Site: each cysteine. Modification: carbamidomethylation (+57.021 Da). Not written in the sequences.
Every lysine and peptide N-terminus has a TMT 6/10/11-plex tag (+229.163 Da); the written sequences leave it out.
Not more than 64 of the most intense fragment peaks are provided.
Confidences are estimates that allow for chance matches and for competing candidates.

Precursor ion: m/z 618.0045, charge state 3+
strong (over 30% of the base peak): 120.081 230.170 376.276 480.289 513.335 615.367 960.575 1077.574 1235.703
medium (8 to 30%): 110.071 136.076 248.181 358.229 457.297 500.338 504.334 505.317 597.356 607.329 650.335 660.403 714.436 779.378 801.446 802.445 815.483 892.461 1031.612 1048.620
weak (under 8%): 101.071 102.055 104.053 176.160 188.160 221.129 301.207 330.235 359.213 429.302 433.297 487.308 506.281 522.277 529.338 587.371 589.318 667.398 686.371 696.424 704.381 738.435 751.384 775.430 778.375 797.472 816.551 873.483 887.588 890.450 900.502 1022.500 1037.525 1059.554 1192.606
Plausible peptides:
  GAVASVTFDDFHK, very strong
PTMs: only the fixed ones; Chemical formula: C79[13C]8H132N18[15N]2O24; Monoisotopic mass: 1850.9932 Da; Share of listed intensity explained: 50%; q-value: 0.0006; Source protein: Major vault protein (MVP, Q14764); Position in protein: 581-593; Precursor neutral mass: 1850.992 Da
Fragment annotation: 376.276 is y1, 230.170 is tag ion, 513.335 is y2, 1077.574 is b9, 615.367 is b5, 120.081 is imm(F), 110.071 is imm(H), 597.356 is b5-H2O, 457.297 is b3, 660.403 is y3, 714.436 is b6, 815.483 is b7, 358.229 is b2, 797.472 is b7-H2O, 775.430 is y4, 1192.606 is b10, 890.450 is y5, 1037.525 is y6, 587.371 is a5, 696.424 is b6-H2O, 330.235 is a2, 429.302 is a3

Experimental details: The biological source of the sample is Homo sapiens. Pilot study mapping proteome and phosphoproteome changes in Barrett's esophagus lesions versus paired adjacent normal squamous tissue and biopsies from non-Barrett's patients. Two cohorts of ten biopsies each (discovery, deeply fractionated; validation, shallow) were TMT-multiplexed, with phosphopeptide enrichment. Digest: trypsin. Measurements were performed with Q Exactive HF-X as the instrument. Where isotope peaks gave a fragment's charge, it was converted to its singly charged m/z.